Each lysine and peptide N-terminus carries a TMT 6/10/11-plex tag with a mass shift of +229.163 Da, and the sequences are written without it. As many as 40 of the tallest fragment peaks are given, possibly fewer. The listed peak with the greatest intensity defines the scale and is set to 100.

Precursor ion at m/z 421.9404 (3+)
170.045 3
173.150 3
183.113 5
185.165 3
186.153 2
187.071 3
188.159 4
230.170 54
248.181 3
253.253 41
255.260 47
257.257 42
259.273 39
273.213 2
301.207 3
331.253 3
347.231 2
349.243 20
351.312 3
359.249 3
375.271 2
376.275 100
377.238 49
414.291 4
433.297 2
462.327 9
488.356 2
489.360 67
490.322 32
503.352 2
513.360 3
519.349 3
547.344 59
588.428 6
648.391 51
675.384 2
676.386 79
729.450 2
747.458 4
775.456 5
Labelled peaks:
int GE: 187.071
tag ion: 230.170
a1: 349.243
y1-NH3: 359.249
y1: 376.275
b1: 377.238
a2: 462.327
y2: 489.360
b2: 490.322
a3: 519.349
b3: 547.344
y3: 588.428
a4: 648.391
b4: 676.386
a5: 747.458
b5: 775.456
Rank 1: FLGEVLK
Confidence: very high, 99%
PTMs: only the fixed ones
Explained intensity: 71%
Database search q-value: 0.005
Protein: Cupin type-1 domain-containing protein (KIW84_032049, A0A9D4XTC5)
Taxon: Pisum sativum
Residues whose order the peaks leave open: none

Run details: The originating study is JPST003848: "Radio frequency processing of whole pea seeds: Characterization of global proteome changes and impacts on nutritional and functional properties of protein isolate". The material is from Lathyrus oleraceus subsp. oleraceus. Recorded for this sample: material: seed protein isolate. Proteolytic enzyme: trypsin. The peptides were measured on Q Exactive.